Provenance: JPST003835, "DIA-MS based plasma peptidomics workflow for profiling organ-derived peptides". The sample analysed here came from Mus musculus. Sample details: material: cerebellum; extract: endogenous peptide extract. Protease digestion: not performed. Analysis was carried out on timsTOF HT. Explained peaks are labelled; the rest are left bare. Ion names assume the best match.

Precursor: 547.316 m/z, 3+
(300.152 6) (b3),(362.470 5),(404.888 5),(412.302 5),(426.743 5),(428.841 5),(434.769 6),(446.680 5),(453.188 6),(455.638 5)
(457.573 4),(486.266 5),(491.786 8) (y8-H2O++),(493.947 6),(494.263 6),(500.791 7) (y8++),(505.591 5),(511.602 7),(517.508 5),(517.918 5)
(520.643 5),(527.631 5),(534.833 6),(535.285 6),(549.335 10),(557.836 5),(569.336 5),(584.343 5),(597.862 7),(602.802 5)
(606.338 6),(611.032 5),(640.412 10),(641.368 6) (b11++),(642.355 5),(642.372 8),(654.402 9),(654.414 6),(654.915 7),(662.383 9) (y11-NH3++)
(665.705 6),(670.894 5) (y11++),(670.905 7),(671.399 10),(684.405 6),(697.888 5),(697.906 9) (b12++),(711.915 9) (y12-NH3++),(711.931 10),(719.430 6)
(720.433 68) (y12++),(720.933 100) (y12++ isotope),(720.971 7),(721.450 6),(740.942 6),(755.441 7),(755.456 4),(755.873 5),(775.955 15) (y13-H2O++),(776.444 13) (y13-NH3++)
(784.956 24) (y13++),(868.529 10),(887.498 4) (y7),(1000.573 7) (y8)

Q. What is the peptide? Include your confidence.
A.
- AEVINIIKREDLLN - 99%

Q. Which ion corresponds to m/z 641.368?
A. You are looking at b11++ at m/z 641.368, which corresponds to the first 11 residues (AEVINIIKRED), charge 2+.